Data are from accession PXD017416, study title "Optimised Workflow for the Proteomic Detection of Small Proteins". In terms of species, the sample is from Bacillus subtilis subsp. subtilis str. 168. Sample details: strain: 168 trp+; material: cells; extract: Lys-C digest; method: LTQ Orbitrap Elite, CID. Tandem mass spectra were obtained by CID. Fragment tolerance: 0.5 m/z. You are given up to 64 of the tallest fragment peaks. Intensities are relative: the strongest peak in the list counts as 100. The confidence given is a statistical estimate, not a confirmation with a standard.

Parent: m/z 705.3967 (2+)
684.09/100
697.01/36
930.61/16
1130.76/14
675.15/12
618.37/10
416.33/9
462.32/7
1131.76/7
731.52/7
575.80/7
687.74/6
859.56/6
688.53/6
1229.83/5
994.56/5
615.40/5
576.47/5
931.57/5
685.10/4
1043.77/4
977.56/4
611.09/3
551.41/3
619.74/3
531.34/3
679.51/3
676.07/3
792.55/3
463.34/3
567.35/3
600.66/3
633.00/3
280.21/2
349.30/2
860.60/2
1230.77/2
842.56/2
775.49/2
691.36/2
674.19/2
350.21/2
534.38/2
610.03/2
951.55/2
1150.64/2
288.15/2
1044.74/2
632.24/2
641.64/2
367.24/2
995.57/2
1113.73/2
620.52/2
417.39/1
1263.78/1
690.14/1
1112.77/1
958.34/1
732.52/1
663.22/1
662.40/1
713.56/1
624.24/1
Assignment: (carb)-HVSIAQLSDRLK (good, 85%)
PTMs: carbamylation on the N-terminus; Monoisotopic mass: 1408.7787 Da; Explained intensity: 39%; Bonds covered: 11 of 11; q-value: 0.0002; Source protein: Aspartate aminotransferase (aspB, P53001); Residues: 215-226; Protein's organism: Bacillus subtilis
Fragment annotation:
684.09/100 (unknown)
697.01/36 (unknown)
930.61/16 (y8)
1130.76/14 (y10)
675.15/12 (unknown)
618.37/10 (y5)
416.33/9 (y3)
462.32/7 (b4-18)
1131.76/7 (y10 isotope)
731.52/7 (y6)
575.80/7 (unknown)
687.74/6 (unknown)
859.56/6 (y7)
688.53/6 (unknown)
1229.83/5 (y11)
994.56/5 (b9)
615.40/5 (y11^2)
576.47/5 (unknown)
931.57/5 (y8 isotope)
685.10/4 (unknown)
1043.77/4 (y9)
977.56/4 (b9-17)
611.09/3 (unknown)
551.41/3 (b5)
619.74/3 (unknown)
531.34/3 (y4)
679.51/3 (b6)
676.07/3 (unknown)
792.55/3 (b7)
463.34/3 (unknown)
567.35/3 (unknown)
600.66/3 (unknown)
633.00/3 (unknown)
280.21/2 (b2)
349.30/2 (b3-18)
860.60/2 (y7 isotope)
1230.77/2 (y11 isotope)
842.56/2 (y7-17)
775.49/2 (b7-17)
691.36/2 (unknown)
674.19/2 (unknown)
350.21/2 (unknown)
534.38/2 (b5-17)
610.03/2 (unknown)
951.55/2 (unknown)
1150.64/2 (b10)
288.15/2 (unknown)
1044.74/2 (y9 isotope)
632.24/2 (unknown)
641.64/2 (unknown)
367.24/2 (b3)
995.57/2 (b9 isotope)
1113.73/2 (unknown)
620.52/2 (unknown)
417.39/1 (y3 isotope)
1263.78/1 (b11)
690.14/1 (unknown)
1112.77/1 (unknown)
958.34/1 (unknown)
732.52/1 (y6 isotope)
663.22/1 (unknown)
662.40/1 (unknown)
713.56/1 (unknown)
624.24/1 (unknown)